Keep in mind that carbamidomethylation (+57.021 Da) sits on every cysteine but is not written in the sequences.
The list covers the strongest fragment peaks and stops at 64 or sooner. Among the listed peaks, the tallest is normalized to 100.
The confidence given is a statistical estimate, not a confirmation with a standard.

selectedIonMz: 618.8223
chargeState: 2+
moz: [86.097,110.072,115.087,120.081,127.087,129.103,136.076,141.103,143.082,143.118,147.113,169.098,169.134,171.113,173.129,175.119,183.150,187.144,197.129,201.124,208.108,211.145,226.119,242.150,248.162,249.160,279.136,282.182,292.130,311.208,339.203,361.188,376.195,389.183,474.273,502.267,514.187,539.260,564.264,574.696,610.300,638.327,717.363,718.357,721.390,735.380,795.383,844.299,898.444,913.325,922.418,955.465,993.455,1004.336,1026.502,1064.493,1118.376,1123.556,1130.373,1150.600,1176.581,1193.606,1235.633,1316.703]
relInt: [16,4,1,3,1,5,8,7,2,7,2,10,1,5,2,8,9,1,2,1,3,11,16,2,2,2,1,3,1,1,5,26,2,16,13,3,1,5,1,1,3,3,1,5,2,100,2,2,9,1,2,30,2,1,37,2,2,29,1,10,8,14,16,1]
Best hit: LPAGYPVYSNR (99%)
Modifications: none | Intensity explained: 71% | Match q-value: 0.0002
Explained peaks: immonium L/I (86.097) | immonium Y (136.076) | int(PA-CO) (141.103) | int(PA) (169.098) | int(PV-CO) (169.134) | y1 (175.119) | a2 (183.150) | int(PV) (197.129) | b2 (211.145) | int(PAG) (226.119) | b3 (282.182) | int(AGY) (292.130) | a4 (311.208) | b4 (339.203) | y3 (376.195) | int(PAGY) (389.183) | a5 (474.273) | b5 (502.267) | y4 (539.260) | y5 (638.327) | y6-H2O (717.363) | y6-NH3 (718.357) | y6 (735.380) | y7 (898.444) | y8 (955.465) | y9 (1026.502) | y10 (1123.556)

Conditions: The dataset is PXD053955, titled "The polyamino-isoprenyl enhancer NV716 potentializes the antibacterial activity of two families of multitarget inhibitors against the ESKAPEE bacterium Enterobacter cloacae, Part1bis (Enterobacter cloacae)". Origin (species): Enterobacter cloacae. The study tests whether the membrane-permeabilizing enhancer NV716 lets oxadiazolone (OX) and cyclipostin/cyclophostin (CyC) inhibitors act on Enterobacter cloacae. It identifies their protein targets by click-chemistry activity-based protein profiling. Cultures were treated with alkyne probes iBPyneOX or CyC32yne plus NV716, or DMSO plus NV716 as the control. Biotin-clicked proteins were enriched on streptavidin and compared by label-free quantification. The sample was digested using trypsin. What were the spectra measured on? Q Exactive Plus. Processing: isotope clusters collapsed and converted to charge 1; other peaks left as measured.